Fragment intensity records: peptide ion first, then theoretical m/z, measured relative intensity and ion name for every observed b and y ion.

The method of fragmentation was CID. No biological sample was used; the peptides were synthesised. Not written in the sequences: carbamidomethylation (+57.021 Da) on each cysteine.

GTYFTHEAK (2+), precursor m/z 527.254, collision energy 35
MZ 159.076; height 2; ion b2,
MZ 218.150; height 20; ion y2,
MZ 322.140; height 6; ion b3,
MZ 347.193; height 8; ion y3,
MZ 366.687; height 3; ion y6++,
MZ 448.219; height 100; ion y7++,
MZ 469.208; height 3; ion b4,
MZ 484.251; height 21; ion y4,
MZ 498.743; height 11; ion y8++,
MZ 570.256; height 2; ion b5,
MZ 585.299; height 55; ion y5,
MZ 707.315; height 8; ion b6,
MZ 732.367; height 77; ion y6,
MZ 836.357; height 36; ion b7,
MZ 895.431; height 31; ion y7,
MZ 907.394; height 16; ion b8

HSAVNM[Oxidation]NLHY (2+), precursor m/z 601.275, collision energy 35
MZ 225.098; height 21; ion b2,
MZ 296.135; height 5; ion b3,
MZ 319.140; height 28; ion y2,
MZ 385.666; height 3; ion b7++,
MZ 395.204; height 10; ion b4,
MZ 432.224; height 5; ion y3,
MZ 442.208; height 5; ion b8++,
MZ 489.229; height 5; ion y8++,
MZ 509.247; height 3; ion b5,
MZ 510.738; height 100; ion b9++,
MZ 532.745; height 5; ion y9++,
MZ 546.267; height 5; ion y4,
MZ 656.282; height 3; ion b6,
MZ 693.302; height 5; ion y5,
MZ 770.325; height 8; ion b7,
MZ 807.345; height 21; ion y6,
MZ 883.409; height 46; ion b8,
MZ 906.414; height 13; ion y7,
MZ 977.451; height 33; ion y8,
MZ 1064.483; height 23; ion y9

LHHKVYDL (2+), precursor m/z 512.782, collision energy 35
MZ 247.129; height 5; ion y2,
MZ 251.150; height 66; ion b2,
MZ 388.209; height 10; ion b3,
MZ 389.722; height 8; ion b6++,
MZ 410.192; height 4; ion y3,
MZ 447.235; height 50; ion b7++,
MZ 456.240; height 41; ion y7++,
MZ 615.373; height 7; ion b5,
MZ 637.356; height 10; ion y5,
MZ 774.414; height 100; ion y6,
MZ 778.436; height 6; ion b6,
MZ 893.463; height 1; ion b7

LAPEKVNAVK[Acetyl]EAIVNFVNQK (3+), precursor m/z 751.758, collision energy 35
MZ 275.171; height 2; ion y2,
MZ 389.214; height 39; ion y3,
MZ 488.283; height 12; ion y4,
MZ 539.319; height 1; ion b5,
MZ 546.824; height 5; ion b10++,
MZ 581.317; height 1; ion y10++,
MZ 611.346; height 10; ion b11++,
MZ 635.351; height 9; ion y5,
MZ 638.387; height 6; ion b6,
MZ 646.864; height 17; ion b12++,
MZ 666.370; height 5; ion y11++,
MZ 703.406; height 37; ion b13++,
MZ 715.904; height 2; ion y12++,
MZ 809.962; height 7; ion b15++,
MZ 823.467; height 2; ion b8,
MZ 848.462; height 28; ion y7,
MZ 883.496; height 26; ion b16++,
MZ 922.536; height 6; ion b9,
MZ 933.030; height 100; ion b17++,
MZ 961.547; height 12; ion y8,
MZ 990.052; height 14; ion b18++,
MZ 1032.584; height 4; ion y9,
MZ 1035.073; height 14; ion y18++,
MZ 1054.081; height 13; ion b19++,
MZ 1092.641; height 3; ion b10,
MZ 1161.626; height 5; ion y10,
MZ 1221.684; height 1; ion b11,
MZ 1292.721; height 2; ion b12

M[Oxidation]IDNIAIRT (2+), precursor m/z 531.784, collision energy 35
MZ 261.127; height 13; ion b2,
MZ 276.167; height 58; ion y2,
MZ 376.154; height 10; ion b3,
MZ 389.251; height 27; ion y3,
MZ 458.267; height 9; ion y8++,
MZ 460.288; height 66; ion y4,
MZ 472.255; height 100; ion b8++,
MZ 490.197; height 12; ion b4,
MZ 573.372; height 13; ion y5,
MZ 603.281; height 46; ion b5,
MZ 674.318; height 14; ion b6,
MZ 687.415; height 19; ion y6,
MZ 787.402; height 35; ion b7,
MZ 802.442; height 68; ion y7,
MZ 915.526; height 3; ion y8,
MZ 943.503; height 2; ion b8

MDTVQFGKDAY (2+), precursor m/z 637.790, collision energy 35
MZ 182.081; height 11; ion y1,
MZ 247.075; height 7; ion b2,
MZ 253.118; height 6; ion y2,
MZ 348.122; height 11; ion b3,
MZ 368.145; height 4; ion y3,
MZ 414.698; height 3; ion y7++,
MZ 447.191; height 15; ion b4,
MZ 454.221; height 2; ion b8++,
MZ 464.232; height 3; ion y8++,
MZ 496.240; height 13; ion y4,
MZ 511.734; height 39; ion b9++,
MZ 514.756; height 5; ion y9++,
MZ 547.253; height 96; ion b10++,
MZ 553.262; height 47; ion y5,
MZ 572.269; height 1; ion y10++,
MZ 575.249; height 22; ion b5,
MZ 700.330; height 51; ion y6,
MZ 722.318; height 18; ion b6,
MZ 779.339; height 5; ion b7,
MZ 828.389; height 41; ion y7,
MZ 907.434; height 12; ion b8,
MZ 927.457; height 8; ion y8,
MZ 1022.461; height 18; ion b9,
MZ 1028.505; height 12; ion y9,
MZ 1093.498; height 100; ion b10,
MZ 1143.532; height 3; ion y10

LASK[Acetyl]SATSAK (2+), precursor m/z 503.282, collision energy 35
MZ 147.113; height 2; ion y1,
MZ 185.128; height 16; ion b2,
MZ 218.150; height 4; ion y2,
MZ 272.160; height 5; ion b3,
MZ 305.182; height 8; ion y3,
MZ 367.706; height 3; ion y7++,
MZ 394.711; height 1; ion b8++,
MZ 406.230; height 11; ion y4,
MZ 411.222; height 34; ion y8++,
MZ 430.230; height 4; ion b9++,
MZ 442.266; height 10; ion b4,
MZ 446.740; height 21; ion y9++,
MZ 477.267; height 16; ion y5,
MZ 529.298; height 2; ion b5,
MZ 564.299; height 100; ion y6,
MZ 600.335; height 2; ion b6,
MZ 701.383; height 2; ion b7,
MZ 734.404; height 21; ion y7,
MZ 788.415; height 3; ion b8,
MZ 821.436; height 79; ion y8,
MZ 859.452; height 5; ion b9,
MZ 892.473; height 12; ion y9

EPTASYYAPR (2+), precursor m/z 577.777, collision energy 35
MZ 175.119; height 6; ion y1,
MZ 272.172; height 76; ion y2,
MZ 335.171; height 5; ion y5++,
MZ 343.209; height 100; ion y3,
MZ 378.687; height 2; ion y6++,
MZ 399.187; height 3; ion b4,
MZ 414.206; height 2; ion y7++,
MZ 464.730; height 21; ion y8++,
MZ 486.219; height 3; ion b5,
MZ 506.272; height 83; ion y4,
MZ 513.256; height 4; ion y9++,
MZ 649.283; height 2; ion b6,
MZ 669.336; height 78; ion y5,
MZ 756.367; height 94; ion y6,
MZ 812.346; height 2; ion b7,
MZ 827.405; height 11; ion y7,
MZ 883.383; height 2; ion b8,
MZ 928.452; height 7; ion y8,
MZ 980.436; height 4; ion b9

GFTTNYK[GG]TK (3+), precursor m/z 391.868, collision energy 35
MZ 147.113; height 3; ion y1,
MZ 205.097; height 19; ion b2,
MZ 245.653; height 2; ion y3++,
MZ 248.160; height 42; ion y2,
MZ 306.145; height 4; ion b3,
MZ 327.184; height 4; ion y4++,
MZ 384.206; height 2; ion y5++,
MZ 407.193; height 1; ion b4,
MZ 434.730; height 10; ion y6++,
MZ 463.722; height 3; ion b7++,
MZ 485.254; height 100; ion y7++,
MZ 490.298; height 13; ion y3,
MZ 514.246; height 1; ion b8++,
MZ 521.235; height 50; ion b5,
MZ 653.362; height 1; ion y4,
MZ 684.299; height 2; ion b6,
MZ 767.405; height 2; ion y5

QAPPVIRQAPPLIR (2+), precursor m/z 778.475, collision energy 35
MZ 288.203; height 1; ion y2,
MZ 297.156; height 1; ion b3,
MZ 381.735; height 2; ion b7++,
MZ 401.287; height 2; ion y3,
MZ 445.764; height 2; ion b8++,
MZ 475.798; height 3; ion y8++,
MZ 481.283; height 3; ion b9++,
MZ 498.340; height 2; ion y4,
MZ 529.809; height 3; ion b10++,
MZ 532.340; height 6; ion y9++,
MZ 578.335; height 19; ion b11++,
MZ 581.875; height 2; ion y10++,
MZ 595.393; height 34; ion y5,
MZ 606.361; height 9; ion b6,
MZ 630.401; height 3; ion y11++,
MZ 634.877; height 2; ion b12++,
MZ 666.430; height 14; ion y6,
MZ 678.927; height 100; ion y12++,
MZ 691.419; height 7; ion b13++,
MZ 714.446; height 28; ion y13++,
MZ 762.462; height 19; ion b7,
MZ 794.488; height 15; ion y7,
MZ 890.521; height 8; ion b8,
MZ 950.589; height 2; ion y8,
MZ 961.558; height 23; ion b9,
MZ 1058.611; height 2; ion b10,
MZ 1063.673; height 1; ion y9,
MZ 1155.663; height 2; ion b11,
MZ 1162.742; height 2; ion y10,
MZ 1259.795; height 3; ion y11,
MZ 1268.747; height 6; ion b12,
MZ 1356.847; height 4; ion y12,
MZ 1381.831; height 41; ion b13

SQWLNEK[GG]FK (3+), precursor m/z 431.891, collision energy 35
MZ 147.113; height 3; ion y1,
MZ 216.098; height 28; ion b2,
MZ 268.663; height 2; ion y3++,
MZ 294.181; height 24; ion y2,
MZ 333.184; height 2; ion y4++,
MZ 390.206; height 11; ion y5++,
MZ 402.177; height 12; ion b3,
MZ 446.748; height 13; ion y6++,
MZ 500.746; height 9; ion b7++,
MZ 515.261; height 8; ion b4,
MZ 536.319; height 15; ion y3,
MZ 539.788; height 100; ion y7++,
MZ 574.280; height 3; ion b8++,
MZ 603.817; height 3; ion y8++,
MZ 629.304; height 3; ion b5,
MZ 665.362; height 7; ion y4,
MZ 758.347; height 2; ion b6,
MZ 779.405; height 5; ion y5

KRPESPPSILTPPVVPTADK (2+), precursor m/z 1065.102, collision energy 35
MZ 333.177; height 1; ion y3,
MZ 434.225; height 2; ion y4,
MZ 511.299; height 5; ion b4,
MZ 512.787; height 8; ion y10++,
MZ 531.277; height 42; ion y5,
MZ 598.331; height 3; ion b5,
MZ 630.346; height 11; ion y6,
MZ 700.898; height 1; ion b13++,
MZ 729.414; height 2; ion y7,
MZ 750.433; height 4; ion b14++,
MZ 799.967; height 8; ion b15++,
MZ 826.467; height 5; ion y8,
MZ 848.493; height 2; ion b16++,
MZ 879.468; height 3; ion b8,
MZ 899.017; height 3; ion b17++,
MZ 923.520; height 79; ion y9,
MZ 934.536; height 14; ion b18++,
MZ 992.552; height 100; ion b9,
MZ 1001.054; height 35; ion y19++,
MZ 1024.567; height 18; ion y10,
MZ 1105.636; height 16; ion b10,
MZ 1137.651; height 5; ion y11,
MZ 1206.684; height 31; ion b11,
MZ 1250.735; height 2; ion y12,
MZ 1303.737; height 2; ion b12,
MZ 1499.858; height 14; ion b14,
MZ 1531.873; height 8; ion y15,
MZ 1598.927; height 61; ion b15,
MZ 1618.905; height 5; ion y16,
MZ 1845.000; height 6; ion y18

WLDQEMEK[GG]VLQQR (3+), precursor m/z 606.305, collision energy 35
MZ 300.171; height 9; ion b2,
MZ 303.178; height 13; ion y2,
MZ 322.198; height 1; ion y5++,
MZ 415.198; height 3; ion b3,
MZ 431.236; height 24; ion y3,
MZ 443.267; height 8; ion y6++,
MZ 507.788; height 2; ion y7++,
MZ 543.256; height 3; ion b4,
MZ 544.320; height 35; ion y4,
MZ 573.308; height 11; ion y8++,
MZ 587.763; height 16; ion b8++,
MZ 637.298; height 5; ion b9++,
MZ 637.830; height 3; ion y9++,
MZ 643.389; height 18; ion y5,
MZ 672.299; height 4; ion b5,
MZ 693.840; height 7; ion b10++,
MZ 701.859; height 9; ion y10++,
MZ 757.869; height 2; ion b11++,
MZ 759.372; height 100; ion y11++,
MZ 803.339; height 4; ion b6,
MZ 815.914; height 13; ion y12++,
MZ 821.898; height 2; ion b12++,
MZ 885.526; height 1; ion y6,
MZ 932.382; height 5; ion b7,
MZ 1014.569; height 1; ion y7